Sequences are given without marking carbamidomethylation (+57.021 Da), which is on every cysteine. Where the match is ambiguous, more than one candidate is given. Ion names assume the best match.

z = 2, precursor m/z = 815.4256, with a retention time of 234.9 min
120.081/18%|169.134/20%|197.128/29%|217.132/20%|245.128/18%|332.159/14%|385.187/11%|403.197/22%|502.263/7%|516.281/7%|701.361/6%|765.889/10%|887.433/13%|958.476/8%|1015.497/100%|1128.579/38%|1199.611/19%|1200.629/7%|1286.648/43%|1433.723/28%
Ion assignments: 701.361 (y5); 887.433 (y6); 958.476 (y7); 1015.497 (y8); 1128.579 (y9); 1199.611 (y10); 1286.648 (y11); 1433.723 (y12); 765.889 (y13^2); 197.128 (b2); 502.263 (b5); 169.134 (a2); 217.132 (int. PF-CO); 245.128 (int. PF); 332.159 (int. PFS); 403.197 (int. PFSA); 516.281 (int. PFSAI); 120.081 (imm F)
Assignment: VPFSAIGAWYYSLR (50%); alternatively VPFSALGAWYYSLR (50%)
I/L variants: identical fragment masses.
Observed mass: 1628.837 Da

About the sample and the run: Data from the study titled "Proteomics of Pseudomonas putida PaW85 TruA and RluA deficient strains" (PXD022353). Species of origin: Pseudomonas putida KT2440. Recorded for this sample: strain: PaW85 (KT2440 isogenic); material: whole cells; genotype: truA deletion; medium: M9 glucose + casamino acids; time: mid-log phase. The sample was digested using trypsin. Source instrument: LTQ Orbitrap XL.